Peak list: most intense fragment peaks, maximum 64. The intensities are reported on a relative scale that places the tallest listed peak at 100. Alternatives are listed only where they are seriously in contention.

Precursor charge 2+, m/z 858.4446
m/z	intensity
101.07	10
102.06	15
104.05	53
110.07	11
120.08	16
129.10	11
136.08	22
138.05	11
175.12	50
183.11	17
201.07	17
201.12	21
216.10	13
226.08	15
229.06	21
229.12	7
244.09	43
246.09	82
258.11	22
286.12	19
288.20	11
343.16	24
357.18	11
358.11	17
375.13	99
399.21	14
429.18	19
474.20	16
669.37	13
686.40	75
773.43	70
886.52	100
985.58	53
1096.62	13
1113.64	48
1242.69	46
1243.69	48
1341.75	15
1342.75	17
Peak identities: 175.12 -> y1 +R, 288.20 -> y2 +L, 686.40 -> y6, 773.43 -> y7 +S, 886.52 -> y8 +L, 985.58 -> y9 +V, 1113.64 -> y10 +Q, 1242.69 -> y11 +E, 1341.75 -> y12 +V, 246.09 -> b2 +MN, 375.13 -> b3 +E, 474.20 -> b4 +V, 669.37 -> y6-NH3, 1096.62 -> y10-NH3, 229.06 -> b2-NH3, 358.11 -> b3-NH3, 183.11 -> int(LS-H2O), 201.12 -> int(LS), 216.10 -> int(NE-CO), 226.08 -> int(NE-H2O), 229.12 -> int(EV), 244.09 -> int(NE), 258.11 -> int(EQ), 286.12 -> int(PGM), 343.16 -> int(NEV), 357.18 -> int(VEQ), 399.21 -> int(PGML), 101.07 -> imm(Q), 102.06 -> imm(E), 104.05 -> imm(M), 1243.69 -> y11 iso1, 1342.75 -> y12 iso1
Best candidate: MNEVEQVLSPGMLLR
Confidence: firm
PTMs: none; Elemental formula: C73H126N20O23S2; Share of listed intensity explained: 91%; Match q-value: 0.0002; Organism: Rattus norvegicus; Measured neutral mass: 1714.875 Da; Order taken from the database: M1-N2, P10-L13

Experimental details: Sample origin: Rattus norvegicus. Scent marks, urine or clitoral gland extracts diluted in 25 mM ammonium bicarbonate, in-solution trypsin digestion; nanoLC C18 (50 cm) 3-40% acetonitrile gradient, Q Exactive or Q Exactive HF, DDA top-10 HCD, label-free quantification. Recorded for this sample: method: nanoLC-MS/MS, data-dependent acquisition, label-free. Peptides were produced with trypsin as the protease.